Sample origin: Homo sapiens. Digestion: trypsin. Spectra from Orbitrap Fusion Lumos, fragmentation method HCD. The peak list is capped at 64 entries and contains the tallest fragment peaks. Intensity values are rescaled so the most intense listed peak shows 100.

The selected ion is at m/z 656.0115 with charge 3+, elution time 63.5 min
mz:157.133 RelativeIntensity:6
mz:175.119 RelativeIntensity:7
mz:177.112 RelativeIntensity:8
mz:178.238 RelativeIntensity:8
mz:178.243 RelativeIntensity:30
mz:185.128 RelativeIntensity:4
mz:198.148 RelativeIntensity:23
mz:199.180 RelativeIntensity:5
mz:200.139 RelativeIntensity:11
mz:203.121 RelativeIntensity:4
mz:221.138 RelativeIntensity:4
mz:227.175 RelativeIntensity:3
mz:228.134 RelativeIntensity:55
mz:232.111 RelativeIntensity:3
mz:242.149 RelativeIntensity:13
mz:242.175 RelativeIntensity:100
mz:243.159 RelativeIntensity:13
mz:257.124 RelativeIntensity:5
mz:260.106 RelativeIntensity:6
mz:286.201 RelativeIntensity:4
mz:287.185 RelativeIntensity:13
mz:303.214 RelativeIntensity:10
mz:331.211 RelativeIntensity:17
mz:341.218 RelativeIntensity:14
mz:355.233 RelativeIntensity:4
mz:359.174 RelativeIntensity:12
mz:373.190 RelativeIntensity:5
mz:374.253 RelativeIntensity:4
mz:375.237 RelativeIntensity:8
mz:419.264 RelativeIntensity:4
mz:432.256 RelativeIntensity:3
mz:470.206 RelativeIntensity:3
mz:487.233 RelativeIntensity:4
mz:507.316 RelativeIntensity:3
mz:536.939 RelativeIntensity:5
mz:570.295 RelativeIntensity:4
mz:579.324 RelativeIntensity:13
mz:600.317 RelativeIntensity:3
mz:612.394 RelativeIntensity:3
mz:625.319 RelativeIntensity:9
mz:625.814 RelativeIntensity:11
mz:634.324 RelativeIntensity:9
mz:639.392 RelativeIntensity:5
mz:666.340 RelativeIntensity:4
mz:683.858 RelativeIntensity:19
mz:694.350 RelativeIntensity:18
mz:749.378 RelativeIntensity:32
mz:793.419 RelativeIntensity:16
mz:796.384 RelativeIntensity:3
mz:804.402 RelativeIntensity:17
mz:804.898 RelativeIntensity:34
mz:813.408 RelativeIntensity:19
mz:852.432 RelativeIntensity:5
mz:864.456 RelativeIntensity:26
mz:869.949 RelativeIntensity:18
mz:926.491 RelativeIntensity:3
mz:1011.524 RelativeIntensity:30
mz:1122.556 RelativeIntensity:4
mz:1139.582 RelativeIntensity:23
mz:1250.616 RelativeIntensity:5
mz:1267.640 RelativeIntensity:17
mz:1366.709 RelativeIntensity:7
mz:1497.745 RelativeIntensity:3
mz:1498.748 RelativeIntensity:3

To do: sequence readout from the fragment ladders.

A neutral mass of 1965.013 Da follows from the precursor at m/z 656.0115 with charge 3+.

y series from the C-terminal end, starting value H2O + H+ (19.018):
y1 175.119: +156.101 = R
y2 303.214: +128.095 = K
y3 432.256: +129.042 = E
y4 579.324: +147.068 = F
y5 694.350: +115.026 = D
y6 793.419: +99.069 = V
y7 864.456: +71.037 = A
y8 1011.524: +147.068 = F
y9 1139.582: +128.058 = Q
y10 1267.640: +128.058 = Q
y11 1366.709: +99.069 = V
y12 1497.745: +131.036 = M
Last y -> MH+ (whole peptide): 468.27 = an unresolved gap

b series | from N-terminus | start H+ (1.007):
b2 228.134: +227.127 = a gap that may be A + R, or L/I + N, or Q + V (this step gives no order)
b3 341.218: +113.084 = L/I
b5 600.317: +259.099 = a gap that may be C + R, or M + Q (this step gives no order)

Joining the ladders at b 341.218 and y 1497.745: 128.06 = Q

Partial sequence: [227.127 Da]LQMVQQFAVDFEKR. Leu and Ile weigh the same, so both are written L.

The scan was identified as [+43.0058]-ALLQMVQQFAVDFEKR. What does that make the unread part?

- [+43.0058]-AL: calculated 227.127, observed 227.127
The whole peptide comes to 1965.014 Da, against 1965.013 measured.

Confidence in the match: good
Assigned peaks: b2 = 228.13 | y13-NH3(2+) = 804.90 | y12(2+) = 749.38 | y8 = 1011.52 | y7 = 864.46 | y9 = 1139.58 | y13(2+) = 813.41 | y11(2+) = 683.86 | y14(2+) = 869.95 | y5 = 694.35 | y10 = 1267.64 | y13-H2O(2+) = 804.40 | y6 = 793.42 | b3 = 341.22 | y4 = 579.32 | int(LQ) = 242.15 | int(QMV) = 359.17 | y10-NH3(2+) = 625.81 | a2 = 200.14 | y2 = 303.21 | y10-H2O(2+) = 625.32 | y10(2+) = 634.32 | y11 = 1366.71 | y1 = 175.12 | int(QM) = 260.11 | y10-NH3 = 1250.62 | int(LQM) = 373.19 | int(LL-CO) = 199.18 | int(QQ) = 257.12 | int(LLQ) = 355.23 | int(QMVQ) = 487.23 | y9-NH3 = 1122.56 | y9(2+) = 570.30 | y3 = 432.26 | b5 = 600.32 | y15(2+) = 926.49 | y12+i = 1498.75 | y12 = 1497.75 | int(LL) = 227.18 | int(QM-CO) = 232.11